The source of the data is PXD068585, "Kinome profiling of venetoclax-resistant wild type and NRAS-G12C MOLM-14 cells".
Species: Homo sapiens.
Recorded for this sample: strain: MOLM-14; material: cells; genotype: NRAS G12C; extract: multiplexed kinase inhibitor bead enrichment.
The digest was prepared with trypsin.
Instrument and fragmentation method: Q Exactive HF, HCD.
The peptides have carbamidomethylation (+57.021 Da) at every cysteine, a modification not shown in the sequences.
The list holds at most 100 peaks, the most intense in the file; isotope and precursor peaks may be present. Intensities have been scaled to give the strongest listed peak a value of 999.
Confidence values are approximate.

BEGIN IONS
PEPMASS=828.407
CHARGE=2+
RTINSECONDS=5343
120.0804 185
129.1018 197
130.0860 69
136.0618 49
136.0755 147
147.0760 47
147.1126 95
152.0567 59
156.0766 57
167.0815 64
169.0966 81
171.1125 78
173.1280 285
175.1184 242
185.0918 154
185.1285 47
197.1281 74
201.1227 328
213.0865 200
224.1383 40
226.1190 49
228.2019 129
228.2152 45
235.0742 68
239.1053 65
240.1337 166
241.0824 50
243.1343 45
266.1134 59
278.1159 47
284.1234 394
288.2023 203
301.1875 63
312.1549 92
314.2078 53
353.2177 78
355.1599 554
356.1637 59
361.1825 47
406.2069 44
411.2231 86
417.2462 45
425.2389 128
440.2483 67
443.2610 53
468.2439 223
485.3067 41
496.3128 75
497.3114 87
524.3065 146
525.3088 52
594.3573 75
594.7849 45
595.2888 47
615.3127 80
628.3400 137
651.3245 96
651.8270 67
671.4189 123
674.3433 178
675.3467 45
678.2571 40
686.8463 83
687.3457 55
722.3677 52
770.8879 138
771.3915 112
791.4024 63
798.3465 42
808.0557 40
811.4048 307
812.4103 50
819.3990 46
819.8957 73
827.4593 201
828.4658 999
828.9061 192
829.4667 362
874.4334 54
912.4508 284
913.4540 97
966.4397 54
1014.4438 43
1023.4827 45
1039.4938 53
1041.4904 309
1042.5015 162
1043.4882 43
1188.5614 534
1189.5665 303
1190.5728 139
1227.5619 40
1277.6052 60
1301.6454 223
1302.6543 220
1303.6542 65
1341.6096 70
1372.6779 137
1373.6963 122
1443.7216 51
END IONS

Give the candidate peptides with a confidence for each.
  DPAALFETHGAEEIR [0.99]

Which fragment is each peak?
y1 +R: 175.1184
y2 +I: 288.2023
y3 +E: 417.2462
y6 +GAE: 674.3433
y7 +H: 811.4048
y7++: 406.2069
y8 +T: 912.4508
y9 +E: 1041.4904
y10 +F: 1188.5614
y10++: 594.7849
y11 +L: 1301.6454
y11++: 651.3245
y12 +A: 1372.6779
y12++: 686.8463
y13 +A: 1443.7216
y13++: 722.3677
y14++ +P: 770.8879
b2 +DP: 213.0865
b3 +A: 284.1234
b4 +A: 355.1599
b5 +L: 468.2439
b6 +F: 615.3127
y9-H2O: 1023.4827
b3-H2O: 266.1134
a2: 185.0918
a5: 440.2483
p-H2O++: 819.3990
p-NH3++: 819.8957
internal PA: 169.0966
internal AL: 185.1285
internal PAA: 240.1337
internal EI: 243.1343
internal PAAL: 353.2177
immonium F: 120.0804
b4 iso1: 356.1637
y10++ iso1: 595.2888
y11++ iso1: 651.8270
y6 iso1: 675.3467
y12++ iso1: 687.3457
y14++ iso1: 771.3915
y7 iso1: 812.4103
y8 iso1: 913.4540
y9 iso1: 1042.5015
y10 iso1: 1189.5665
y10 iso2: 1190.5728
y11 iso1: 1302.6543
y11 iso2: 1303.6542

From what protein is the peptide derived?
Conserved oligomeric Golgi complex subunit 1 (COG1, Q8WTW3), residues 17 to 31.

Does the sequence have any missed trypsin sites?
None were missed.

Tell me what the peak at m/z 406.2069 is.
The signal at m/z 406.2069 is annotated y7++: the last 7 residues (HGAEEIR), charge 2+.

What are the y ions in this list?
y1, y2, y3, y6, y7, y8, y9, y10, y11, y12, y13 and y14.